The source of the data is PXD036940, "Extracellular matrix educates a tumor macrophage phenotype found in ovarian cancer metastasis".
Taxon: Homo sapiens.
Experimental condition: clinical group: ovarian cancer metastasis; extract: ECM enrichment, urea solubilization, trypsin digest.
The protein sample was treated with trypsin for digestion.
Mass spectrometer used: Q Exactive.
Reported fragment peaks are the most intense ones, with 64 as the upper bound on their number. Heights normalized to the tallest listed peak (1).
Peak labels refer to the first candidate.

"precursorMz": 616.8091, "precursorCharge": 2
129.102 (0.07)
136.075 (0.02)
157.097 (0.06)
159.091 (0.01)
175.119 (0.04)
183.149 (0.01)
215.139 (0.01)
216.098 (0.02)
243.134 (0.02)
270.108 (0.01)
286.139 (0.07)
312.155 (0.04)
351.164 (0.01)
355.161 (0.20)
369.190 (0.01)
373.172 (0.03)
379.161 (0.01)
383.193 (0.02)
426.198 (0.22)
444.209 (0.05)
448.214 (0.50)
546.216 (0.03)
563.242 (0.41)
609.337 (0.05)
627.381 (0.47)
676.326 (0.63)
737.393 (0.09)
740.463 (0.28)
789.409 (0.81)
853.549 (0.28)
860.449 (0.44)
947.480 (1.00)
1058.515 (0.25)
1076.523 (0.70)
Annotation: a1 129.102 | b1 157.097 | y1 175.119 | b2 286.139 | b3-H2O 355.161 | b3 373.172 | b4-H2O 426.198 | b4 444.209 | y4 448.214 | y5-NH3 546.216 | y5 563.242 | y6 676.326 | y7 789.409 | y8 860.449 | y9 947.480 | y10 1076.523
Proposed peptides:
1) (carb)-IESALLDGSER [85%]
2) none of these [15%]
Precursor mass error: -0.6 ppm
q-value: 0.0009
From protein: Nidogen-2 (NID2, Q14112)
Organism: Homo sapiens
Measured neutral mass: 1231.604 Da